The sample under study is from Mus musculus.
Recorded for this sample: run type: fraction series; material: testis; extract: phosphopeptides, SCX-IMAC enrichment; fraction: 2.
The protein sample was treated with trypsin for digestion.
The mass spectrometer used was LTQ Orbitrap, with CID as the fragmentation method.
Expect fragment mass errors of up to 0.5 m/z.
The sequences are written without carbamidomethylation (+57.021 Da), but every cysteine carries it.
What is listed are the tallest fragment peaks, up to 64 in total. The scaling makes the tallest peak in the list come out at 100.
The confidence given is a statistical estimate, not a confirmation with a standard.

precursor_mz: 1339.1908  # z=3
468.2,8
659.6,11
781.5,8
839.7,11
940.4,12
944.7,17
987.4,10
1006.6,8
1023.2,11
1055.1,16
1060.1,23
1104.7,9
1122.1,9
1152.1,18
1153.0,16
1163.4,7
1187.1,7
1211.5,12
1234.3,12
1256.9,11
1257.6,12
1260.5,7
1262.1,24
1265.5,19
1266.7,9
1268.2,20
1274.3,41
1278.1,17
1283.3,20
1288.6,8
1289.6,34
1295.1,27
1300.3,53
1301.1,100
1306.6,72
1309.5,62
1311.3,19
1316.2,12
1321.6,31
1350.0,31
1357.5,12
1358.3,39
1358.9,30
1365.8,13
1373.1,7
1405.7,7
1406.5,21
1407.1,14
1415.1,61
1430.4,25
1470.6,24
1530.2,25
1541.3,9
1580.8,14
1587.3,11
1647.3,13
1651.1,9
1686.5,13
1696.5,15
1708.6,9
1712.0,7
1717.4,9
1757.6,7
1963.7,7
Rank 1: QADVADQQTTELPAENGETENQS(ph)PAS(ph)EEEKEAKS(ph)D
Posterior probability: 0.60
Next best: QADVADQQTTELPAENGET(ph)ENQS(ph)PASEEEKEAKS(ph)D - 0.10; something else - 0.30
The site of the modification is ambiguous.
Annotation for the first candidate: b5-NH3 at 468.2; b18-H2O++ or b9-NH3 at 940.4; y15++ at 944.7; y17++ at 1060.1; y21-H2O++ at 1265.5; y21++ at 1274.3; b34+++ at 1295.1; b12 at 1300.3; y22-H2O++ at 1301.1; p-H3PO4+++ at 1306.6; y23-H3PO4++ or y22++ at 1309.5; y10 at 1311.3; y23++ at 1358.3; y24++ at 1415.1; y25-H2O++ at 1470.6; y26++ at 1530.2; y27++ or b15-NH3 at 1580.8; y29++ at 1708.6; b16 at 1712.0; y30-H3PO4++ at 1717.4